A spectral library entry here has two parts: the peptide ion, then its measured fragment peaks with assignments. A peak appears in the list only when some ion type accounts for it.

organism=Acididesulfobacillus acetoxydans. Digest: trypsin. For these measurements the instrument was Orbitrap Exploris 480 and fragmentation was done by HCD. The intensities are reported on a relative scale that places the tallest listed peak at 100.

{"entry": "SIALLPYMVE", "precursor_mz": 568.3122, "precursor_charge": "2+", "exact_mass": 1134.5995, "data": [[104.054,42,"imm. M"],[148.062,94,"y1"],[173.129,100,"a2"],[201.125,51,"b2"],[231.117,19,"int MV"],[233.129,29,"int PY-CO"],[247.131,57,"y2"],[261.125,66,"int PY"],[272.162,84,"b3"],[367.236,33,"b4-H2O"],[385.248,64,"b4"],[392.166,61,"int PYM"],[480.321,26,"b5-H2O"],[498.335,25,"b5"],[638.288,52,"y5"]]}
Confidence: 99%

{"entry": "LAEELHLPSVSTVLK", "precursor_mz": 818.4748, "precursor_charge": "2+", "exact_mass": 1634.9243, "data": [[110.072,31,"imm. H"],[129.103,100,"y1-H2O"],[130.088,12,"y1-NH3"],[147.114,30,"y1"],[157.135,14,"a2"],[185.131,21,"b2"],[260.199,12,"y2"],[443.221,18,"b4"],[665.366,11,"a6"],[693.360,38,"b6"],[806.444,41,"b7"],[830.502,78,"y8"],[943.597,30,"y9"],[1080.650,26,"y10"],[1259.686,11,"b12-H2O"]]}
Confidence: 99%